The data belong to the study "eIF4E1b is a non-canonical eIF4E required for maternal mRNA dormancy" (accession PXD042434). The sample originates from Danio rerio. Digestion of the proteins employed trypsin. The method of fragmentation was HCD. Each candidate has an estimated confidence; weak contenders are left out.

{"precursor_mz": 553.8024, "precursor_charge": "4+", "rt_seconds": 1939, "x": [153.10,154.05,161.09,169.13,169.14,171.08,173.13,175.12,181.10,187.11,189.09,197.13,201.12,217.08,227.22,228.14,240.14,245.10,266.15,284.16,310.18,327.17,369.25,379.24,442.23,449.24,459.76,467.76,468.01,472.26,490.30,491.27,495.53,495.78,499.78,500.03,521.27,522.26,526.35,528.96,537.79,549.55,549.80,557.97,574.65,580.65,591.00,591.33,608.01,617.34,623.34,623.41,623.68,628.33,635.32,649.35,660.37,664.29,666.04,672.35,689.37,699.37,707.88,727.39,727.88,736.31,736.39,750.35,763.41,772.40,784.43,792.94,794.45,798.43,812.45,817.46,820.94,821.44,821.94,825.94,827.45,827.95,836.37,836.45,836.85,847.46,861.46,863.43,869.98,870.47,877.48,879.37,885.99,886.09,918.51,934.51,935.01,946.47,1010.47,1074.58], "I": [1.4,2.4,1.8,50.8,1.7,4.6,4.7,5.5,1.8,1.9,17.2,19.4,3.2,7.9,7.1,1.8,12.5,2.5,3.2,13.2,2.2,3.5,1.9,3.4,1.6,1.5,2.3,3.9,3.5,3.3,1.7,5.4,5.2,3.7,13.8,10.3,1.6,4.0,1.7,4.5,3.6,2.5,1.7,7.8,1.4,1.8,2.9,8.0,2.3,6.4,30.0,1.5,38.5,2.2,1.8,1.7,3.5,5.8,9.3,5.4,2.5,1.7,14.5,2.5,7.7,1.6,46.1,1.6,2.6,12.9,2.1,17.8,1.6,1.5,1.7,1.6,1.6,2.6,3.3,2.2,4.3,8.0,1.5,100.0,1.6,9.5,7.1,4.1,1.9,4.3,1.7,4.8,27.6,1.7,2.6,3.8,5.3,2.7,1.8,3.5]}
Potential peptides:
1) SEKPVSLGPSRPGPFGR[Methyl]GSSAK: more likely than not, 80%
Fragment assignments: 836.45 [y17^2]; 169.13 [internal PV-CO]; 736.39 [y15^2]; 623.68 [y19^3 iso1]; 623.34 [y19^3]; 885.99 [y18^2]; 197.13 [internal PV]; 792.94 [y16^2]; 189.09 [a2]; 707.88 [y14^2]; 499.78 [y20^4]; 284.16 [internal PVS]; 500.03 [y20^4 iso1]; 666.04 [y20^3]; 827.95 [y17-NH3^2]; 217.08 [b2]; 557.97 [y17^3]; 727.88 [y15-NH3^2]; 491.27 [y15^3]; 935.01 [y19^2 iso1]; 528.96 [y16^3]; 827.45 [y17-H2O^2]; 467.76 [y19^4]; 934.51 [y19^2]; 537.79 [y11^2]; 468.01 [y19^4 iso1]; 1074.58 [y11]; 327.17 [b3-H2O]; 472.26 [y14^3]; 201.12 [y2-NH3]; 266.15 [internal PVS-H2O]; 591.00 [y18^3]; 727.39 [y15-H2O^2]; 689.37 [b21^3]; 549.55 [precursor-NH3^4]; 310.18 [y6^2]; 628.33 [b6]; 784.43 [y16-NH3^2]; 187.11 [internal VS]; 699.37 [y14-NH3^2]; 877.48 [b9-H2O]; 549.80 [precursor-NH3^4 iso1]; 442.23 [b4]; 798.43 [b8]; 449.24 [y5]